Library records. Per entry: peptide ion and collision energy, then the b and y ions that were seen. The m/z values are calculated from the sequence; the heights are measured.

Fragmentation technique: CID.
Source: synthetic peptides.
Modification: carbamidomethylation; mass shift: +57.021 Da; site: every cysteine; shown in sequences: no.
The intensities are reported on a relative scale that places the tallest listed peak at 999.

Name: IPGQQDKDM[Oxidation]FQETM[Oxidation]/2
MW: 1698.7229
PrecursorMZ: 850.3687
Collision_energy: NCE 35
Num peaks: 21
267.1009 50 y2
396.2242 40 b4
515.2371 10 b9++
524.2827 60 b5
639.3097 90 b6
652.8006 40 b11++
671.2705 50 y5
717.3219 130 b12++
745.3004 60 y12++
767.4046 230 b7
793.8267 340 y13++
818.3059 999 y6
882.4316 90 b8
933.3328 20 y7
1029.4669 60 b9
1061.4279 50 y8
1176.5354 140 b10
1304.5940 150 b11
1433.6366 130 b12
1489.5934 30 y12
1534.6842 20 b13

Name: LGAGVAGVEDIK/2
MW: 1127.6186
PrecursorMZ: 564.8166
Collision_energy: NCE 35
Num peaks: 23
171.1128 20 b2
242.1499 40 b3
260.1969 120 y2
299.1714 40 b4
375.2238 50 y3
398.2398 290 b5
415.7346 10 y8++
469.2769 210 b6
479.7638 100 y10++
504.2664 90 y4
508.2746 70 y11++
526.2984 20 b7
603.3348 70 y5
625.3668 60 b8
660.3563 559 y6
731.3934 999 y7
754.4094 30 b9
830.4618 90 y8
869.4363 280 b10
887.4833 160 y9
958.5204 60 y10
982.5204 70 b11
1015.5419 50 y11

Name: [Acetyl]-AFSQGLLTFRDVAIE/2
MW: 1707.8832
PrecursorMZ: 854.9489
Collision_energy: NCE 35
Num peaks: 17
261.1445 20 y2
332.1816 20 y3
533.2354 20 b5
582.3140 10 b10++
639.8275 40 b11++
646.3195 30 b6
689.3617 160 b12++
702.3781 40 y6
724.8908 999 y13++
759.4036 30 b7
781.4223 470 b14++
798.4250 10 y14++
950.4942 20 y8
1163.6207 30 b10
1278.6477 30 b11
1377.7162 80 b12
1448.7533 140 b13

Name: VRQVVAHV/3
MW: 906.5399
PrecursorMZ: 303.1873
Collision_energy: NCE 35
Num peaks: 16
118.0863 10 y1
192.6213 40 b3++
213.1290 170 y4++
242.1555 280 b4++
255.1452 30 y2
256.1768 40 b2
262.6632 60 y5++
291.6897 460 b5++
326.1823 999 y3
326.6925 160 y6++
384.2354 220 b3
395.7378 120 b7++
404.7430 190 y7++
425.2507 929 y4
483.3038 410 b4
524.3191 20 y5